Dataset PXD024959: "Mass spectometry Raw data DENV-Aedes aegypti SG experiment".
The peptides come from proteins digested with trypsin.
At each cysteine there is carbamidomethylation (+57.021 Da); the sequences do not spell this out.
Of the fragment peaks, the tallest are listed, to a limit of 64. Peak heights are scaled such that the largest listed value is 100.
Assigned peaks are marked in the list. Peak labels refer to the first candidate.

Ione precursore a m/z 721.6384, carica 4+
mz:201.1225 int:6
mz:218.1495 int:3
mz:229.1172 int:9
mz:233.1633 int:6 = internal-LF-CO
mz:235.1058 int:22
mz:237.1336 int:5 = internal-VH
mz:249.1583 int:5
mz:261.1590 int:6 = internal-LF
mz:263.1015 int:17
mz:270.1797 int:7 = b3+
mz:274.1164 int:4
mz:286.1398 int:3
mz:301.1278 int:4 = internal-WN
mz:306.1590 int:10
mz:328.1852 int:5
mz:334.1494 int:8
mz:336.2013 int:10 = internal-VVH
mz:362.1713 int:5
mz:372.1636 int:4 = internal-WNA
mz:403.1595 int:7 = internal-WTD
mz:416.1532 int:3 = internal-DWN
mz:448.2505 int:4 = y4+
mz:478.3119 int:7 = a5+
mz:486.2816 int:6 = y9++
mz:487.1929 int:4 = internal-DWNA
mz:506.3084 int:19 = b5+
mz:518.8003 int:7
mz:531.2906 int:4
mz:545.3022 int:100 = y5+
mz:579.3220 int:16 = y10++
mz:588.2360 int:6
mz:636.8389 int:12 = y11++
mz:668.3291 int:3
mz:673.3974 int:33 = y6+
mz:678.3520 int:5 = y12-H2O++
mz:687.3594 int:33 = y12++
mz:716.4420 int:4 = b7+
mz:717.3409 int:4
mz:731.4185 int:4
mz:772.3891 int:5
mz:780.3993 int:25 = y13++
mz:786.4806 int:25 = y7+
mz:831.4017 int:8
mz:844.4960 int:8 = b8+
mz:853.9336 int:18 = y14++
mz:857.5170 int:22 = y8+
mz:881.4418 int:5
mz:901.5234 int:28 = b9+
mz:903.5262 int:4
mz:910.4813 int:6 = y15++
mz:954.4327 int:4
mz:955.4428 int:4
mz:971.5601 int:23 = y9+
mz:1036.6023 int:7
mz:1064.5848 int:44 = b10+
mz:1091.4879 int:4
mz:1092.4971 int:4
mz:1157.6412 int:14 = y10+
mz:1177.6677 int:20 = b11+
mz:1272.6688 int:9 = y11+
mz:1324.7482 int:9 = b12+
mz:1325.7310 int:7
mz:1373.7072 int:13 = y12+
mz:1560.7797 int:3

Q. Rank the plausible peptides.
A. GIVVHPLQGYLFWTDWNALKPSVSR
Reliability: 99%

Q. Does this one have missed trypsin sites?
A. No, none.

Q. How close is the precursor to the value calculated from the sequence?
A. Calculation gives m/z 721.6381, hence an error of +0.5 ppm.

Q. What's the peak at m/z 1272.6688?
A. m/z 1272.6688 is assigned as y11+, that is, the last 11 residues (DWNALKPSVSR), charge 1+.